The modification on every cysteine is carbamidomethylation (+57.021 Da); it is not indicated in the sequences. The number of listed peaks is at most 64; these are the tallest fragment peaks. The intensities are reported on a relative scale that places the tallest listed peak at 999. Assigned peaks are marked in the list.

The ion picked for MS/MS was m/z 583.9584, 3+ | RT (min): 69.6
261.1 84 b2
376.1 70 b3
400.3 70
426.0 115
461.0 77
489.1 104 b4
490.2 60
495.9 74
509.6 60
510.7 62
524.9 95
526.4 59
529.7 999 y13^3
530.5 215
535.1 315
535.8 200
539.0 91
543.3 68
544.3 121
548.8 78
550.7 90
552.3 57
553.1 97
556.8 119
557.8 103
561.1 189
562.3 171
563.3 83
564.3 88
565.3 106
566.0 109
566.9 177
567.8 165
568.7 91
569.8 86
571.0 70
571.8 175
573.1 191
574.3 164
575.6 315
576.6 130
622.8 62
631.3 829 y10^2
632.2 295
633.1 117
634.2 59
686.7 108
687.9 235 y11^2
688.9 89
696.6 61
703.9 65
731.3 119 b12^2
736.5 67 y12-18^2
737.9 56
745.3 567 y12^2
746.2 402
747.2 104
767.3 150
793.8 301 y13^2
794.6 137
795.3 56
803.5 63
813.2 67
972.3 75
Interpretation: YPDIPSFLEYVHNR - 99%
Modified residues: none
Elemental formula: C82H116N20O23
Monoisotopic mass: 1748.8522 Da
Measured neutral mass: 1748.853 Da
Order not fixed by the main ion series: P5-H12, N13-R14

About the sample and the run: The peptides come from proteins digested with trypsin. Fragmented by CID. Expect fragment mass errors of up to 0.5 m/z.